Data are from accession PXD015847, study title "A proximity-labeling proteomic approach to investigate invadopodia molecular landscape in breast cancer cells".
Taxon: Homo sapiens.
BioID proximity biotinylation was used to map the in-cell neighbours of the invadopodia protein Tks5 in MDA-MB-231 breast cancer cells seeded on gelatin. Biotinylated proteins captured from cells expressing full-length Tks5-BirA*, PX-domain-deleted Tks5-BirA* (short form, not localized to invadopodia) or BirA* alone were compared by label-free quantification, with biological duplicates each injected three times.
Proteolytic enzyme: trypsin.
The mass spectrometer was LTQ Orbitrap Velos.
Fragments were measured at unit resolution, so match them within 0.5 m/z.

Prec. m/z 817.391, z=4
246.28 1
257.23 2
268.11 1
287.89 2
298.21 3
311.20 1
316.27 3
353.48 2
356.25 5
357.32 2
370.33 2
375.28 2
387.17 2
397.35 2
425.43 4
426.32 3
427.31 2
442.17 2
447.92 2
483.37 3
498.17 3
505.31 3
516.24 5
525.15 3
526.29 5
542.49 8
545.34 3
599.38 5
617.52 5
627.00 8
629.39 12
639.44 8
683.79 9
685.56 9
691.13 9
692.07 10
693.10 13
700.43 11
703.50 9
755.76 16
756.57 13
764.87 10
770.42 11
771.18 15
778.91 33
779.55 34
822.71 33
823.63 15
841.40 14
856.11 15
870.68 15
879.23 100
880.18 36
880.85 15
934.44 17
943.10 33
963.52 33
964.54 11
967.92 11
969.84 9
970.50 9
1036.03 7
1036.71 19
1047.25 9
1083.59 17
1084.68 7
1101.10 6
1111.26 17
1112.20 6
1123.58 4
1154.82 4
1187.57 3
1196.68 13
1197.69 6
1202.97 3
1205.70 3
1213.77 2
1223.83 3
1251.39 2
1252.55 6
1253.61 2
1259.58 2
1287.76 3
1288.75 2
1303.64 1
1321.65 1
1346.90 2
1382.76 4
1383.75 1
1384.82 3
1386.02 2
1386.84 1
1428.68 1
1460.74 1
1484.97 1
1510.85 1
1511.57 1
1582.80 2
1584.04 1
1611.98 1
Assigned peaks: y16++ 879.23, y17++ 943.10, y15++ 822.71, y14++ 778.91, y9 1083.59, b12++ 755.76, b14++ 856.11, b7 841.40, y12++ 693.10, y10 1196.68, b5 629.39, b11++ 692.07, y18+++ 691.13, y9++ 542.49, y5 639.44, y9 M+1 1084.68, y10 M+1 1197.69, y4 526.29, b11 1382.76, y3 425.43, b4-NH3 483.37, y12 1384.82, y21++ 1213.77, b11 M+1 1383.75
Proposed sequence: IKEEEPDPEEWQLSGDSTLNTNDLTHLR
Assignment confidence: 0.99
Modifications: none
Chemical formula: C139H216N38O53
Calculated mass: 3265.5375 Da
Bond coverage: 13 of 27
Protein: Transcription factor Sp3 (SP3, Q02447)
Position in protein: 550-577
Species: Homo sapiens
Observed mass: 3265.535 Da
Residues whose order the peaks leave open: I1-E5, P6-D7, P8-E10, G15-D16, S17-T18, N20-D23, H26-R28